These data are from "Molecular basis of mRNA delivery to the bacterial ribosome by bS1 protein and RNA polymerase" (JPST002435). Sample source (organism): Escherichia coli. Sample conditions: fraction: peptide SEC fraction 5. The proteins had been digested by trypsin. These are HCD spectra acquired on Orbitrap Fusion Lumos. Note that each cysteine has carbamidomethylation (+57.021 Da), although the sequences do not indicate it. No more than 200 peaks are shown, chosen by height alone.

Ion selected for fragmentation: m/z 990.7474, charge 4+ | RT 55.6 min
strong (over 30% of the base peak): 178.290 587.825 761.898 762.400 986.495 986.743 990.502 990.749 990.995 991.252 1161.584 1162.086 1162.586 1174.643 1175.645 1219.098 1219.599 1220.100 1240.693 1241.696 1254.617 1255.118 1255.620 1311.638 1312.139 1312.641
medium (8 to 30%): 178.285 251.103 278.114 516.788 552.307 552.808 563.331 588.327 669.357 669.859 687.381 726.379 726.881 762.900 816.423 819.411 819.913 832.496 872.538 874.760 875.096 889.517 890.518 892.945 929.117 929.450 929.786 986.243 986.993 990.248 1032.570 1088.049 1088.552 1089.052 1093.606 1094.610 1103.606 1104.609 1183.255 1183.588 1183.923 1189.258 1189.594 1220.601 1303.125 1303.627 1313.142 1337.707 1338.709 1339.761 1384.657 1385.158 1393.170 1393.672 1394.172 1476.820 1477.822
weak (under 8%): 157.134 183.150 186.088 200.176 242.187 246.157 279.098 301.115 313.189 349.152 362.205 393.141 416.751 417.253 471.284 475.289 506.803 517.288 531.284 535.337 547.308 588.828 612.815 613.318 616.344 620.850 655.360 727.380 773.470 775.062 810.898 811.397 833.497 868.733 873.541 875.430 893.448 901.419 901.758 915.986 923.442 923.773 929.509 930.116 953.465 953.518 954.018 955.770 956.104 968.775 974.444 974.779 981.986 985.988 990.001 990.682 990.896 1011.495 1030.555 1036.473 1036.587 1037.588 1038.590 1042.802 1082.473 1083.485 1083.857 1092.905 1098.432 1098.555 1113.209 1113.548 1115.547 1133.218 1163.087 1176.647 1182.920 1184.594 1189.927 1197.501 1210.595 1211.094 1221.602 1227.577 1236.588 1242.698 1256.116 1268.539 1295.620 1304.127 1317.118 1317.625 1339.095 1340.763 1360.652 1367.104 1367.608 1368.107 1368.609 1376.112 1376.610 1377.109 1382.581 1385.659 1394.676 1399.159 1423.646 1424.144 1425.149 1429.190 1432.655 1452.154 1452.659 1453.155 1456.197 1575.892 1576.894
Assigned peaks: 246.16 y2, 616.34 y5, 687.38 y6, 816.42 y7, 929.51 y8, 1030.56 y9, 1240.69 y11, 620.85 y11++, 1339.76 y12, 1476.82 y13, 1575.89 y14, 1393.67 y25++, 1429.19 y26++, 1133.22 y31+++, 313.19 b3, 563.33 b5, 773.47 b7, 872.54 b8, 1032.57 b9, 516.79 b9++, 1103.61 b10, 552.31 b10++, 1174.64 b11, 587.83 b11++, 1337.71 b12, 669.36 b12++, 726.38 b13++, 761.90 b14++, 819.41 b15++, 892.95 b16++, 1115.55 b31+++, 1210.60 y22-H2O++, 1303.13 y24-H2O++, 1384.66 y25-H2O++, 1456.20 y27-NH3++, 810.90 b15-NH3++, 1083.49 b20-NH3++, 157.13 a2, 535.34 a5, 986.24 p-H2O++++, 986.50 p-NH3++++, 990.75 p++++, 186.09 int. NA, 278.11 int. YN, 301.12 int. NAD, 349.15 int. AYN, 517.29 b9++ isotope, 552.81 b10++ isotope, 588.33 b11++ isotope, 588.83 b11++ 2nd isotope, 669.86 b12++ isotope, 726.88 b13++ isotope, 727.38 b13++ 2nd isotope, 762.40 b14++ isotope, 762.90 b14++ 2nd isotope, 811.40 b15-NH3++ isotope, 819.91 b15++ isotope, 873.54 b8 isotope, 893.45 b16++ isotope, 986.74 p-NH3++++ isotope, 986.99 p-NH3++++ 2nd isotope, 991.00 p++++ isotope, 991.25 p++++ 2nd isotope, 1104.61 b10 isotope, 1175.65 b11 isotope, 1176.65 b11 2nd isotope, 1211.09 y22-H2O++ isotope, 1241.70 y11 isotope, 1242.70 y11 2nd isotope, 1303.63 y24-H2O++ isotope, 1304.13 y24-H2O++ 2nd isotope, 1338.71 b12 isotope, 1340.76 y12 isotope, 1385.16 y25-H2O++ isotope, 1385.66 y25-H2O++ 2nd isotope, 1394.17 y25++ isotope, 1394.68 y25++ 2nd isotope, 1477.82 y13 isotope, 1576.89 y14 isotope
Putative peptide: AIQLHPLVCAAYNADFDGDQ[-17.0265]MAVHVPLTLEAQLEAR
Reliability: 0.55